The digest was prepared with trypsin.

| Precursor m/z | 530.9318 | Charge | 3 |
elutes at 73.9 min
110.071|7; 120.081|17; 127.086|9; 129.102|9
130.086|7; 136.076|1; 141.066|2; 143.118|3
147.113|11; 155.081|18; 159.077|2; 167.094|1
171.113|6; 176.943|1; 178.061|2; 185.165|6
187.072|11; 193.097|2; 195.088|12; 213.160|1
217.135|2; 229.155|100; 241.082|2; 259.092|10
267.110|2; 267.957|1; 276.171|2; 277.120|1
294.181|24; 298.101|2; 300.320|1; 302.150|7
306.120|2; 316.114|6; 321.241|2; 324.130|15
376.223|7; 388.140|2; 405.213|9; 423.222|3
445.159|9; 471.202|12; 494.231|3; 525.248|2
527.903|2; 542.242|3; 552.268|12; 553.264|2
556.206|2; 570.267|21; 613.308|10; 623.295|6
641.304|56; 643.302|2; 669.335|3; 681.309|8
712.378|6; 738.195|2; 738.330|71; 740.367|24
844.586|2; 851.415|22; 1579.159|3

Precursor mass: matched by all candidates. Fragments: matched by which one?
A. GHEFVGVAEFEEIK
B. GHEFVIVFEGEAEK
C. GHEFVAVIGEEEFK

Answer: C, GHEFVAVIGEEEFK. A count of matched b and y ions gives 5 for A, 5 for B and 13 for C.

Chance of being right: 99%
Marked peaks: imm(H) = 110.071 | imm(F) = 120.081 | y1-H2O = 129.102 | y1-NH3 = 130.086 | internal VA-CO = 143.118 | y1 = 147.113 | internal GE-CO = 159.077 | a2 = 167.094 | internal VA = 171.113 | internal VI-CO = 185.165 | internal GE = 187.072 | b2 = 195.088 | internal VI = 213.160 | internal EE-H2O = 241.082 | internal EE = 259.092 | internal HE = 267.110 | y2-H2O = 276.171 | internal EF = 277.120 | y2 = 294.181 | internal GEE-H2O = 298.101 | b3-H2O = 306.120 | internal GEE = 316.114 | b3 = 324.130 | y3-H2O = 405.213 | y3 = 423.222 | internal GEEE = 445.159 | b4 = 471.202 | y4 = 552.268 | b5 = 570.267 | a6 = 613.308 | b6-H2O = 623.295 | b6 = 641.304 | y5 = 681.309 | a7 = 712.378 | y6 = 738.330 | b7 = 740.367 | y7 = 851.415